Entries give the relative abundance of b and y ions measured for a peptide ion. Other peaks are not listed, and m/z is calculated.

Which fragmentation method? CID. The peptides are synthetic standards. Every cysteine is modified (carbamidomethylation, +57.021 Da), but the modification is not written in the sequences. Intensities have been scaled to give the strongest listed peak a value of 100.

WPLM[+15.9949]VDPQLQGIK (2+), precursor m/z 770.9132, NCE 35
260.197 1 y2
284.139 3 b2
317.218 5 y3
392.240 1 y7 2+
397.223 10 b3
445.277 7 y4
499.287 1 y9 2+
544.259 6 b4
558.361 6 y5
629.347 4 y11 2+
643.327 7 b5
677.874 25 y12 2+
686.420 1 y6
758.354 50 b6
783.472 100 y7
855.407 1 b7
898.499 31 y8
983.466 6 b8
997.568 29 y9
1096.550 6 b9
1144.603 23 y10
1224.608 4 b10
1257.687 11 y11
1281.630 4 b11
1354.740 5 y12
1394.714 4 b12

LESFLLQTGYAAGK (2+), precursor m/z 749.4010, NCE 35
243.134 8 b2
275.171 11 y3
330.166 10 b3
346.208 15 y4
398.203 1 y8 2+
477.234 8 b4
509.272 19 y5
511.287 1 y10 2+
566.293 52 y6
584.822 2 y11 2+
590.318 31 b5
628.338 19 y12 2+
667.341 68 y7
692.859 3 y13 2+
703.403 43 b6
795.400 91 y8
831.461 24 b7
908.484 100 y9
932.509 19 b8
989.530 11 b9
1021.568 40 y10
1152.594 15 b10
1168.636 15 y11
1223.631 18 b11
1255.668 36 y12
1294.668 33 b12
1351.689 5 b13
1384.711 1 y13

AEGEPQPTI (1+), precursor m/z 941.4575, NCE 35
330.202 33 y3
387.151 4 b4
458.261 3 y4
484.204 1 b5
555.314 100 y5
612.262 70 b6
684.356 2 y6
709.315 4 b7
741.378 9 y7
810.363 23 b8
870.420 1 y8

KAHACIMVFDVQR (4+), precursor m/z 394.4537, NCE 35
136.750 1 b4 3+
152.092 1 y2 2+
169.103 1 b3 2+
175.119 6 y1
190.094 1 b5 3+
200.139 1 b2
201.627 7 y3 2+
227.788 1 b6 3+
259.140 7 y4 2+
271.468 1 b7 3+
303.178 20 y2
304.491 5 b8 3+
332.674 16 y5 2+
337.198 2 b3
341.179 2 b6 2+
353.514 12 b9 3+
382.208 2 y6 2+
402.246 15 y3
406.699 18 b7 2+
408.235 3 b4
424.879 14 b11 3+
447.729 2 y7 2+
456.233 100 b8 2+
459.225 1 y11 3+
467.565 3 b12 3+
504.271 1 y8 2+
517.273 28 y4
529.767 16 b9 2+
568.266 1 b5
584.286 1 y9 2+
587.281 27 b10 2+
636.815 1 b11 2+
664.341 2 y5
681.350 1 b6
688.334 1 y11 2+
763.410 1 y6
812.391 1 b7
894.450 1 y7
911.459 1 b8
1007.534 1 y8

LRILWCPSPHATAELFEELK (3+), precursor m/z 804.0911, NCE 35
260.197 8 y2
270.192 5 b2
333.179 1 y5 2+
341.724 1 b5 2+
383.277 2 b3
389.239 7 y3
421.739 4 b6 2+
454.242 1 y7 2+
470.265 1 b7 2+
489.761 2 y8 2+
496.361 10 b4
513.781 6 b8 2+
518.282 4 y4
540.285 2 y9 2+
562.308 9 b9 2+
630.837 50 b10 2+
644.333 17 y11 2+
665.350 12 y5
666.356 37 b11 2+
682.440 21 b5
692.859 45 y12 2+
736.375 2 y13 2+
752.398 26 b13 2+
778.435 17 y6
784.901 29 y14 2+
816.919 37 b14 2+
842.471 34 b6
864.917 7 y15 2+
873.461 35 b15 2+
907.477 19 y7
939.523 6 b7
946.996 36 b16 2+
957.956 5 y16 2+
978.514 22 y8
1014.498 5 y17 2+
1026.555 53 b8
1071.040 4 y18 2+
1076.038 100 b18 2+
1079.562 43 y9
1123.608 22 b9
1132.580 27 b19 2+
1149.091 5 y19 2+
1150.599 44 y10
1260.667 5 b10
1287.658 8 y11
1331.704 1 b11
1384.711 12 y12
1432.752 2 b12
1471.743 2 y13
1503.789 1 b13
1568.796 5 y14
1632.832 1 b14
1728.826 1 y15
1745.916 1 b15

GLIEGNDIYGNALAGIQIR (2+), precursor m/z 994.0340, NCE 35
284.197 1 b3
288.203 3 y2
413.239 2 b4
416.262 57 y3
470.261 1 b5
478.288 1 y9 2+
529.346 13 y4
584.304 2 b6
586.367 92 y5
588.330 4 y11 2+
644.872 1 y12 2+
657.404 85 y6
699.331 6 b7
702.386 1 y13 2+
759.407 1 y14 2+
770.488 45 y7
787.918 3 y15 2+
812.415 13 b8
841.525 26 y8
852.439 8 y16 2+
908.981 6 y17 2+
955.568 18 y9
965.523 1 y18 2+
975.478 15 b9
1012.590 82 y10
1032.500 4 b10
1146.543 6 b11
1175.653 100 y11
1217.580 14 b12
1288.737 20 y12
1330.664 20 b13
1401.701 25 b14
1403.764 17 y13
1458.722 5 b15
1517.807 5 y14
1571.806 28 b16
1574.828 12 y15
1699.865 4 b17
1703.871 3 y16
1812.949 5 b18
1816.955 1 y17

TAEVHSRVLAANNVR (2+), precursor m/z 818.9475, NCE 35
274.187 2 y2
302.135 2 b3
388.230 3 y3
391.201 1 b7 2+
401.203 2 b4
440.735 1 b8 2+
497.277 2 b9 2+
502.273 4 y4
506.804 1 y9 2+
532.796 3 b10 2+
538.262 5 b5
550.320 2 y10 2+
568.315 3 b11 2+
573.310 8 y5
618.850 6 y11 2+
625.294 7 b6
625.336 7 b12 2+
644.347 11 y6
668.384 100 y12 2+
682.357 12 b13 2+
731.892 7 b14 2+
732.905 12 y13 2+
757.432 13 y7
768.424 3 y14 2+
781.395 13 b7
856.500 17 y8
880.464 4 b8
993.548 12 b9
1012.601 1 y9
1064.585 7 b10
1099.633 2 y10
1135.622 6 b11
1236.692 1 y11
1249.665 5 b12
1335.760 1 y12
1363.708 5 b13
1462.776 11 b14
1464.803 2 y13

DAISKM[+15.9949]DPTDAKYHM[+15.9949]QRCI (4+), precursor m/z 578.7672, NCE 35
187.071 9 b2
258.145 1 b5 2+
287.467 1 y6 3+
292.133 1 y2
300.155 7 b3
331.663 1 b6 2+
362.167 5 y5 2+
384.520 1 y8 3+
387.187 6 b4
389.176 2 b7 2+
430.540 1 b12 3+
430.697 1 y6 2+
437.702 2 b8 2+
446.541 5 y10 3+
448.234 2 y3
480.224 3 y11 3+
484.894 1 b13 3+
488.226 4 b9 2+
512.575 100 y12 3+
515.282 3 b5
530.580 3 b14 3+
545.740 10 b10 2+
550.917 32 y13 3+
576.276 1 y8 2+
576.292 1 y4
579.592 1 b15 3+
581.258 1 b11 2+
599.929 5 y14 3+
611.795 20 y9 2+
622.278 2 b16 3+
642.627 10 y15 3+
645.306 9 b12 2+
662.318 4 b6
669.308 47 y10 2+
719.832 22 y11 2+
723.328 4 y5
726.837 4 b13 2+
768.358 35 y12 2+
777.345 64 b7
795.367 8 b14 2+
825.872 5 y13 2+
860.387 2 y6
874.398 1 b8
899.389 9 y14 2+
932.914 1 b16 2+
963.437 1 y15 2+
975.445 1 b9
1006.953 1 y16 2+
1023.450 1 y7
1063.495 1 y17 2+
1090.472 2 b10
1151.545 1 y8
1161.509 1 b11
1222.582 1 y9

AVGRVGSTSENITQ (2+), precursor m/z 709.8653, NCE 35
228.134 1 b3
248.124 33 y2
314.182 1 b7 2+
361.208 3 y3
384.235 7 b4
408.222 1 b9 2+
472.743 1 b10 2+
475.251 7 y4
483.304 13 b5
529.765 10 b11 2+
540.325 9 b6
586.307 26 b12 2+
596.302 2 y11 2+
604.294 4 y5
624.813 24 y12 2+
627.357 23 b7
636.831 32 b13 2+
674.347 5 y13 2+
691.326 18 y6
728.405 17 b8
792.373 5 y7
815.437 9 b9
879.405 5 y8
936.427 10 y9
944.480 24 b10
1035.495 5 y10
1058.522 14 b11
1171.607 100 b12
1191.596 1 y11
1248.618 4 y12
1272.654 42 b13